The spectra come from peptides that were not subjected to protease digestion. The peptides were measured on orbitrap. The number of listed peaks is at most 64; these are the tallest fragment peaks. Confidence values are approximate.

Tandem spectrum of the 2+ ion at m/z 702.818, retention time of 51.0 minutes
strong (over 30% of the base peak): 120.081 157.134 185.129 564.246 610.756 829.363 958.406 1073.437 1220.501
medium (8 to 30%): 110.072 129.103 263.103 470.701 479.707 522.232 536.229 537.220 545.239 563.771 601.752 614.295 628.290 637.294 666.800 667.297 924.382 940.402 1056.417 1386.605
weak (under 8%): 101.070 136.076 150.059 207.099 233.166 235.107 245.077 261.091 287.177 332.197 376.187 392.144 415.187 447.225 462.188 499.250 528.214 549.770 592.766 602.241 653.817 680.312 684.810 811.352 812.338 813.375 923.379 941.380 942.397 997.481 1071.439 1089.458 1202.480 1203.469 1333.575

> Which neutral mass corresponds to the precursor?
1403.621 Da, from (m/z − 1.00728) × 2.

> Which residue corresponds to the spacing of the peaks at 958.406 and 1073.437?
Taking the difference yields 115.031, in agreement with aspartate (D), residue mass 115.027.

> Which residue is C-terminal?
Methionine, M.

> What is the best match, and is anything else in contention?
ALFDEQHREEM 0.99

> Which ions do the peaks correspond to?
101.070: imm(Q); 110.072: imm(H); 120.081: imm(F); 150.059: y(1); 157.134: a(2); 185.129: b(2); 235.107: internal FD-28; 245.077: internal DE; 261.091: y(2)-18; 263.103: internal FD; 332.197: b(3); 376.187: internal LFD; 392.144: internal FDE; 415.187: y(6)^2; 447.225: b(4); 470.701: y(7)-18^2; 479.707: y(7)^2; 499.250: b(8)^2; 528.214: y(8)-18^2; 537.220: y(8)^2; 563.771: b(9)^2; 564.246: y(4); 601.752: y(9)-18^2; 602.241: y(9)-17^2; 610.756: y(9)^2; 628.290: b(10)^2; 667.297: y(10)^2; 811.352: y(6)-18; 812.338: y(6)-17; 829.363: y(6); 940.402: y(7)-18; 941.380: y(7)-17; 958.406: y(7); 997.481: b(8); 1056.417: y(8)-17; 1073.437: y(8); 1203.469: y(9)-17; 1220.501: y(9); 1333.575: y(10)

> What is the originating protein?
Transcription initiation factor TFIID subunit 1 (TAF1, P21675), residues 1231 to 1241.

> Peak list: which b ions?
b2, b3, b4, b8, b9 and b10.